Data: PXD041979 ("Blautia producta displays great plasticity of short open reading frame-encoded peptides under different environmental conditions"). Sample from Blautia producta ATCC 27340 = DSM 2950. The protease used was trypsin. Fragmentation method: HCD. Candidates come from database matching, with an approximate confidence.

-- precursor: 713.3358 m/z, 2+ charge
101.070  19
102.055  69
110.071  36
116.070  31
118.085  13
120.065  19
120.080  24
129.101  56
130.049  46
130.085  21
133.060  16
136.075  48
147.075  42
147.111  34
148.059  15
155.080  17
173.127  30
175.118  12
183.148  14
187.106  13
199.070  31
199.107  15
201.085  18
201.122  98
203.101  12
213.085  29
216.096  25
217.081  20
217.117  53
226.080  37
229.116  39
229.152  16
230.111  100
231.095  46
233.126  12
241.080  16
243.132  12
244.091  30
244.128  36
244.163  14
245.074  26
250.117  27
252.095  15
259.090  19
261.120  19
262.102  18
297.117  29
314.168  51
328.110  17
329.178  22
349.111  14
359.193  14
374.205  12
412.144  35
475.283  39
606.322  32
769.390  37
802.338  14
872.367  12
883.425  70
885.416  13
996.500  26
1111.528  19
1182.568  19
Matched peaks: 101.070 is imm Q, 102.055 is a1, 129.101 is y1-H2O, 130.085 is y1-NH3, 136.075 is imm Y, 147.111 is y1, 216.096 is a2, 226.080 is b2-H2O, 244.091 is b2, 297.117 is b3-H2O, 329.178 is internal-SQL, 412.144 is b4-H2O, 475.283 is y4, 606.322 is y5, 769.390 is y6, 883.425 is y7, 996.500 is y8, 1111.528 is y9, 1182.568 is y10
Likeliest peptide: ENADLNYMSQLK [99%]
Elemental formula: C60H96N16O22S
Backbone bonds with an ion: 8 of 11
Protein's organism: Blautia producta
Measured neutral mass: 1424.657 Da
Residues the ladder does not order: E1-N2, S9-L11